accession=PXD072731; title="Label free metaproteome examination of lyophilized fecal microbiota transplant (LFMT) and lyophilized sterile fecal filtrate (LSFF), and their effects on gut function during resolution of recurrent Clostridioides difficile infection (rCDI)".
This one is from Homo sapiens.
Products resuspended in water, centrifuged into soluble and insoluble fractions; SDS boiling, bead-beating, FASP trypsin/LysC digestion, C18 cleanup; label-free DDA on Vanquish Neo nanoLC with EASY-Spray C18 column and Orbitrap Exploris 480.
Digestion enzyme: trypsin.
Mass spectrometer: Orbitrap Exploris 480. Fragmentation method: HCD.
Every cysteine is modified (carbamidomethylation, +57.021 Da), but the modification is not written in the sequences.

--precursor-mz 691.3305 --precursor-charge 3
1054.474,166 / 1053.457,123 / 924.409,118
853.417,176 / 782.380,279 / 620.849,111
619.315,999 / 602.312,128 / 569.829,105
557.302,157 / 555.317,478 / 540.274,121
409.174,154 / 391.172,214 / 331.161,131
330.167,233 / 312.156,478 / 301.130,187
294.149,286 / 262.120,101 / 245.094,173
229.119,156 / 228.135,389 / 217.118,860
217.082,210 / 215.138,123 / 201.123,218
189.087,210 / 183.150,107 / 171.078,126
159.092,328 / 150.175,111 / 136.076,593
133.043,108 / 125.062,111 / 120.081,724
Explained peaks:
| m/z | ion |
|---|---|
| 294.149 | y2+ +M(+15.99)K |
| 409.174 | y3+ +D |
| 619.315 | y5+ +PL |
| 782.380 | y6+ +Y |
| 853.417 | y7+ +A |
| 217.082 | b2+ +DT |
| 330.167 | b3+ +I |
| 557.302 | b5+ +LN |
| 391.172 | y3-H2O+ |
| 555.317 | y5-CH4SO+ |
| 312.156 | b3-H2O+ |
| 540.274 | b5-NH3+ |
| 189.087 | a2+ |
| 201.123 | internal-LD-CO |
| 215.138 | internal-TI |
| 228.135 | internal-LN |
| 229.119 | internal-LD |
| 262.120 | internal-NF |
| 120.081 | imm F |
| 133.043 | imm C(cam) |
| 136.076 | imm Y |
Best match: DTILNINFQCAYPLDM(+15.99)K (prob. 99%)
PTMs: oxidation on M16 | Monoisotopic mass: 2070.9754 Da | Matched intensity: 69% | Organism: Homo sapiens | Measured neutral mass: 2070.970 Da | Residues the ladder does not order: D1-T2, L4-N5, I6-C10, P13-L14, M16-K17